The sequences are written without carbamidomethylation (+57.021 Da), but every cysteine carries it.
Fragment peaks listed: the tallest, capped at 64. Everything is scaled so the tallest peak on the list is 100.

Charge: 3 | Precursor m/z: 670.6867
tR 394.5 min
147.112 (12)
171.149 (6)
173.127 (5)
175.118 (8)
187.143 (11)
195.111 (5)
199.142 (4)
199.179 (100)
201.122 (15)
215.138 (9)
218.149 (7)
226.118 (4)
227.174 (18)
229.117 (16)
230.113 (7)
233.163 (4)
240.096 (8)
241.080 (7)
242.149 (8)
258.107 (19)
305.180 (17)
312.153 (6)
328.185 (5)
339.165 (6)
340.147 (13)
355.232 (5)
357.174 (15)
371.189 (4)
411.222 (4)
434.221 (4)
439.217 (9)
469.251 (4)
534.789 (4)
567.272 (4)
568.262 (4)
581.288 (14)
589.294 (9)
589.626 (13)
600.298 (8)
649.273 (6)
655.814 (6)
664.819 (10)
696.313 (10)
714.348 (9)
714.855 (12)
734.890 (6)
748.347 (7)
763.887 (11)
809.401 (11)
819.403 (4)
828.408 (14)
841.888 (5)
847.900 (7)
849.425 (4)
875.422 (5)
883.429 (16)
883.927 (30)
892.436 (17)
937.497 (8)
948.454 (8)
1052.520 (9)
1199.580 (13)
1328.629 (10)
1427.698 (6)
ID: LIQEVVEFDKLDFESAK, probability 99%
Modified residues: none; Chemical formula: C92H144N20O30; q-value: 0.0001; Order not shown by the fragments: none
Peak identities:
mz,ion
147.112,y1
218.149,y2
305.180,y3
434.221,y4
581.288,y5
696.313,y6
809.401,y7
937.497,y8
469.251,y8(2+)
1052.520,y9
1199.580,y10
600.298,y10(2+)
1328.629,y11
664.819,y11(2+)
1427.698,y12
714.348,y12(2+)
763.887,y13(2+)
828.408,y14(2+)
892.436,y15(2+)
227.174,b2
355.232,b3
201.122,y2-17
340.147,y6-17(2+)
655.814,y11-18(2+)
819.403,y14-18(2+)
883.429,y15-18(2+)
883.927,y15-17(2+)
199.179,a2
171.149,internal-VV-28
199.142,internal-VV
229.117,internal-EV
230.113,internal-QE-28
240.096,internal-QE-18
242.149,internal-IQ
258.107,internal-QE
328.185,internal-EVV
339.165,internal-QEV-18
357.174,internal-QEV
371.189,internal-IQE
714.855,y12(2+)+i

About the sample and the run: The sample material stems from Trichoplax sp. H2. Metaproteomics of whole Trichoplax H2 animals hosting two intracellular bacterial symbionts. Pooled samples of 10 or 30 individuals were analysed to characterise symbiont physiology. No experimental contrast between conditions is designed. Sample conditions: material: whole animals. The protease used was trypsin. Peptides were fragmented with HCD and the spectra were recorded on Q Exactive.